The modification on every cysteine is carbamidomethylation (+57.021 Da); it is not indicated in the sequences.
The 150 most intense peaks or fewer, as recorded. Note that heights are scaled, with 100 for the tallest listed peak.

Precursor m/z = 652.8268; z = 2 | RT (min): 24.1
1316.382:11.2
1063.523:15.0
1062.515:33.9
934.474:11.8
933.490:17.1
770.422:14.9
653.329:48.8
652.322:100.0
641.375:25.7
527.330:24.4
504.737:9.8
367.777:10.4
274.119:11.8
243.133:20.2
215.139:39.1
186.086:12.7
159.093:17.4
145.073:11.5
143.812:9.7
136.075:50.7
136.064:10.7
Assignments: 527.33 is y5; 641.38 is y6; 770.42 is y7; 933.49 is y8; 1062.52 is y9; 243.13 is b2; 215.14 is a2; 136.08 is imm(Y); 1063.52 is y9 M+1
ID: LEEYENPAIAR
Assignment confidence: 99%
Alternative assignments: none found
Modified residues: none | Calculated mass: 1303.6408 Da | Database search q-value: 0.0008 | Neutral mass: 1303.639 Da | Order not fixed by the main ion series: L1-E2, P7-R11

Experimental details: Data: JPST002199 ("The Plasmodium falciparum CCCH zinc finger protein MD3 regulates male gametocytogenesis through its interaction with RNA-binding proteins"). Experimental condition: organism: Plasmodium falciparum. Proteolytic enzyme: trypsin. Fragmented using HCD.